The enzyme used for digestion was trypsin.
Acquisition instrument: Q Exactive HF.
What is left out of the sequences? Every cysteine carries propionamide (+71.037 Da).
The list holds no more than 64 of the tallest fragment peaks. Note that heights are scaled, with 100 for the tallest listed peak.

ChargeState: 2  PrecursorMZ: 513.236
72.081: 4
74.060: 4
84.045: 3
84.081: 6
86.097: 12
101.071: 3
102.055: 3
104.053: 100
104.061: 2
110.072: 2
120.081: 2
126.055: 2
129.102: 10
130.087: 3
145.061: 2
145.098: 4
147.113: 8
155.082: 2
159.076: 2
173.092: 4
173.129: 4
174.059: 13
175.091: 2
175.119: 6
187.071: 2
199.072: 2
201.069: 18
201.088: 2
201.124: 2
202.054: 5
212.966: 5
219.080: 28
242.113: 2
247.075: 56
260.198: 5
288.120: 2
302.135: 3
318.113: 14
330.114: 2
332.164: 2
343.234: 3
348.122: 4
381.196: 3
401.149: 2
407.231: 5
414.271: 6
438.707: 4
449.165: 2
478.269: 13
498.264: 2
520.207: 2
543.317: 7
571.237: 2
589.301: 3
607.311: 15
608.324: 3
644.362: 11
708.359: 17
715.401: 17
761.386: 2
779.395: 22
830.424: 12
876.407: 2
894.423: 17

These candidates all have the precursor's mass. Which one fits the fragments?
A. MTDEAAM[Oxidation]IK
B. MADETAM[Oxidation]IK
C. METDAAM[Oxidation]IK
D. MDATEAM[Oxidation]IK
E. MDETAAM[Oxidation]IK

Candidate D, MDATEAM[Oxidation]IK.

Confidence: very high, 99%
Peak labels: immonium T 74.06 | immonium E-H2O 84.05 | immonium K-NH3 84.08 | immonium L/I 86.10 | immonium E 102.06 | immonium M 104.05 | y1-H2O 129.10 | y1-NH3 130.09 | internal AT-CO 145.10 | y1 147.11 | internal AT-H2O 155.08 | internal DA-CO 159.08 | internal AT 173.09 | internal DA 187.07 | internal EA 201.09 | a2 219.08 | b2 247.08 | y2 260.20 | internal DAT 288.12 | internal ATE 302.14 | b3 318.11 | internal EAM[Oxidation]-H2O 330.11 | internal AM[Oxidation]I 332.16 | y3-CH4SO 343.23 | internal EAM[Oxidation] 348.12 | y7-H2O^2 381.20 | b4-H2O 401.15 | y3 407.23 | y4-CH4SO 414.27 | y8-H2O^2 438.71 | y4 478.27 | y5-CH4SO 543.32 | y5-H2O 589.30 | y5 607.31 | y6-CH4SO 644.36 | y6 708.36 | y7-CH4SO 715.40 | y7-H2O 761.39 | y7 779.40 | y8-CH4SO 830.42 | y8-H2O 876.41 | y8 894.42